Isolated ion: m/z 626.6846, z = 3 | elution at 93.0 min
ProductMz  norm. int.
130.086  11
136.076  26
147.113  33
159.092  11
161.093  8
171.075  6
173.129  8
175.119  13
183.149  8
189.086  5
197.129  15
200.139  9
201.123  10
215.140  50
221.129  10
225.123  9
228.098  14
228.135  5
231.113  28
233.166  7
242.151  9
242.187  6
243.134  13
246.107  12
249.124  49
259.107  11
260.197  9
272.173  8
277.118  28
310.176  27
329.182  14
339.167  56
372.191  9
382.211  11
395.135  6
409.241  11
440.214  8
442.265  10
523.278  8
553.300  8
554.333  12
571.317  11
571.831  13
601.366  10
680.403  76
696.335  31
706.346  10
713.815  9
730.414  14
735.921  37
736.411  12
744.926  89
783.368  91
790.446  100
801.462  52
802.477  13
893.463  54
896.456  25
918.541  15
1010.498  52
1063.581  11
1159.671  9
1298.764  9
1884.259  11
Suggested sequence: EFIESLQLKPGQVVYK
Match confidence: high
Calculated monoisotopic mass: 1877.0299 Da
Cleavages seen: 8 of 15
Protein: Palmitoyltransferase ZDHHC3 (Zdhhc3, Q8R173)
Location: 113-128
Observed mass: 1877.032 Da
Residues the ladder does not order: E1-F2, S5-L8, P10-V13
Annotated peaks: 130.09 -> y1-NH3; 136.08 -> Imm-Y; 147.11 -> y1; 173.13 -> int(SL-CO); 200.14 -> int(QV-CO); 201.12 -> int(SL); 215.14 -> int(IE-CO); 225.12 -> int(IE-H2O); 228.14 -> int(QV); 242.15 -> int(LQ); 242.19 -> int(LK); 243.13 -> int(IE); 249.12 -> a2; 259.11 -> b2-H2O; 277.12 -> b2; 310.18 -> y2; 329.18 -> int(SLQ); 372.19 -> b3-H2O; 382.21 -> int(PGQV); 409.24 -> y3; 442.27 -> int(SLQL); 571.83 -> y10-NH3++; 680.40 -> y12++; 735.92 -> y13-H2O++; 736.41 -> y13-NH3++; 744.93 -> y13++; 790.45 -> y7; 801.46 -> y14++; 918.54 -> y8

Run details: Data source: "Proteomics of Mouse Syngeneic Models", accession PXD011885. Material from Mus musculus was analysed. Lysis in 100 mM sodium carbonate; 20,000 g pellet as membrane fraction solubilised in RIPA; FASP digestion with trypsin/LysC; nano-LC C18 EASY-Spray column on Q Exactive, label-free (LFQ). Sample conditions: strain: EMT6; tumor type: breast cancer; extract: membrane-enriched fraction. Proteins were cut into peptides with trypsin. Instrument: Q Exactive (fragmentation by HCD).